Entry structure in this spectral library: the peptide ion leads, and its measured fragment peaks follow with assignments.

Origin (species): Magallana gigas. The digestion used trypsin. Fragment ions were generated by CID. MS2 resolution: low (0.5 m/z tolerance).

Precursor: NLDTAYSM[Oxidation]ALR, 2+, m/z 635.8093
577.8 100
626.7 78 = p-H2O^2
756.4 58 = y6
1043.5 56 = y9
618.4 33
593.4 31 = y5
928.5 27 = y8
827.5 22 = y7
617.5 22
515.3 20 = b5
623.1 17
1096.4 17 = b10
625.8 15
696.3 14
865.9 12
678.3 12 = b6
627.5 12
619.4 12
740.4 12
567.4 10
506.3 10 = y4
604.0 10
623.8 10
620.5 9
228.2 9 = b2
497.2 8 = b5-H2O
624.4 8
727.3 8
608.7 8
769.5 7
614.0 7
359.3 7 = y3
444.1 7 = b4
603.2 7
1025.6 7
571.3 6
728.2 6
621.5 6
572.5 6
583.8 6
579.1 5
288.3 5 = y2
498.2 5
1018.5 5
983.3 5 = b9
613.0 5
817.2 5
912.4 5 = b8
343.3 5 = b3
729.7 5
200.2 5 = a2
738.4 5 = y6-H2O
616.2 4
866.7 4
561.1 4
695.4 4
605.1 4
748.3 4 = b7-NH3
607.3 4
570.1 4
615.0 4
600.4 4
674.7 4
858.7 4
Assignment confidence: very high, 99%

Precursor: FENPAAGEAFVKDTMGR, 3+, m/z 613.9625
782.7 100 = y15^2
725.7 75 = y14^2
852.7 18
522.1 15 = y15^3
277.1 10 = b2
605.8 8 = y11^2
249.1 5 = a2
847.2 5 = y16^2
391.2 5 = b3
641.4 5 = y12^2
602.4 4 = a6
677.2 4 = y13^2
784.8 4
516.3 4
186.2 3
746.8 3
513.1 3 = y9^2
604.8 2
642.0 2
467.3 2
510.8 2
484.2 2
464.3 2
783.7 2
812.9 2
773.9 2
726.7 2
596.4 2
606.5 2
838.3 2
595.4 1
710.6 1
716.4 1
801.9 1
687.5 1
Assignment confidence: very high, 99%